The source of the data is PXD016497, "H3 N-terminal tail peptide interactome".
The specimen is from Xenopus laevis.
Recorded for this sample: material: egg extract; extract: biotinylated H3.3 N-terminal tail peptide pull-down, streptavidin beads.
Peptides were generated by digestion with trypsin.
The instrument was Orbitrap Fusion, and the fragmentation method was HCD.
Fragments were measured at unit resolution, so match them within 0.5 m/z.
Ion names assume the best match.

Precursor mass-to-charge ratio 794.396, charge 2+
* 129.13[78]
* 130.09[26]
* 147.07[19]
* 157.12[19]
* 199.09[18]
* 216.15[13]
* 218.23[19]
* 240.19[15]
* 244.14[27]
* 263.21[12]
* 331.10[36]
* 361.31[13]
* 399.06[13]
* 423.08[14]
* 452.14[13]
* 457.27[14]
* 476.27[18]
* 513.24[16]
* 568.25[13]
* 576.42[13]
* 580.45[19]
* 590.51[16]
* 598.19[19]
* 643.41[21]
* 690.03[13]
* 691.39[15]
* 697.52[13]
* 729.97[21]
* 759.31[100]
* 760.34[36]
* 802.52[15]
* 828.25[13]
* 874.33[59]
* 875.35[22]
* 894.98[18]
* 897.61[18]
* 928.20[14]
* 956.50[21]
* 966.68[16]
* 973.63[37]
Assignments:
y1 +K: 147.07
y3 +TL: 361.31
y4 +D: 476.27
y7 +PSV: 759.31
y8 +D: 874.33
y9 +V: 973.63
b2 +GV: 157.12
y9-NH3: 956.50
b3-H2O: 240.19
b6-NH3: 598.19
a2: 129.13
y7 M+1: 760.34
y8 M+1: 875.35
Top hit: GVTNDQVDPSVDTLK
How sure: 99%
Next best: none
Modifications: none; Calculated mass: 1586.7788 Da; Bonds covered: 7 of 14; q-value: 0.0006; Measured neutral mass: 1586.777 Da